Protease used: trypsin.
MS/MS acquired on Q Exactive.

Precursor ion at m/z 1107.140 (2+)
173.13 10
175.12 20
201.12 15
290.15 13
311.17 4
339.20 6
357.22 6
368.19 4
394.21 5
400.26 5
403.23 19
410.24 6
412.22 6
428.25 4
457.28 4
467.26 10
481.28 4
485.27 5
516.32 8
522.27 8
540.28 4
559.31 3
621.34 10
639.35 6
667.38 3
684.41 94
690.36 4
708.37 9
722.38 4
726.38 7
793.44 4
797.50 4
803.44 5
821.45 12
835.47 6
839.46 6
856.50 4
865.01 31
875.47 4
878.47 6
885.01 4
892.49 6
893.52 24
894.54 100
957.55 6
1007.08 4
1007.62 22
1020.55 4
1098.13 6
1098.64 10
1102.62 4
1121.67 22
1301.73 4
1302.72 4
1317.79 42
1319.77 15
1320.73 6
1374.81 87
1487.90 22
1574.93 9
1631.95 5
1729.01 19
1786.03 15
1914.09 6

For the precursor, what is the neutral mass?
Using (m/z − 1.00728) × 2, the mass is 2212.265 Da.

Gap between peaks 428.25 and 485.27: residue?
The gap equals 57.02 and corresponds to glycine (G), which has a residue mass of 57.02.

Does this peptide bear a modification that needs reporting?
No, there is none to report.

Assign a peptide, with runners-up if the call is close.
SIVGAGPGSLGPVNLPIPAIIDR
Confidence: 0.99
Close rivals: none

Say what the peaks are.
y1 175.12
y2 290.15
y3 403.23
y4 516.32
y6 684.41
y8 894.54
y9 1007.62
y10 1121.67
y12 1317.79
y13 1374.81
y14 1487.90
y15 1574.93
y16 1631.95
y17 1729.01
y17 2+ 865.01
y18 1786.03
y18 2+ 893.52
y20 1914.09
y20 2+ 957.55
y21 2+ 1007.08
b2 201.12
b4 357.22
b5 428.25
b6 485.27
b8 639.35
b9 726.38
b10 839.46
y6-NH3 667.38
y17-NH3 2+ 856.50
y18-NH3 2+ 885.01
b4-H2O 339.20
b5-H2O 410.24
b6-H2O 467.26
b8-H2O 621.34
b9-H2O 708.37
b10-H2O 821.45
b11-H2O 878.47
b15-H2O 1301.73
a2 173.13
a5 400.26
a6 457.28
precursor-H2O 2+ 1098.13
int PVN 311.17
int GPVN 368.19
int PGSLG 412.22
precursor-H2O 2+ 13C 1098.64
b15-H2O 13C 1302.72

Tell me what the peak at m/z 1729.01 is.
The signal at m/z 1729.01 is annotated y17: the last 17 residues (PGSLGPVNLPIPAIIDR), charge 1+.

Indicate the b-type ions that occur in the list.
b2, b4, b5, b6, b8, b9 and b10.

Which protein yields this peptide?
Proline--tRNA ligase (proS, Q7N8M7), residues 329 to 351.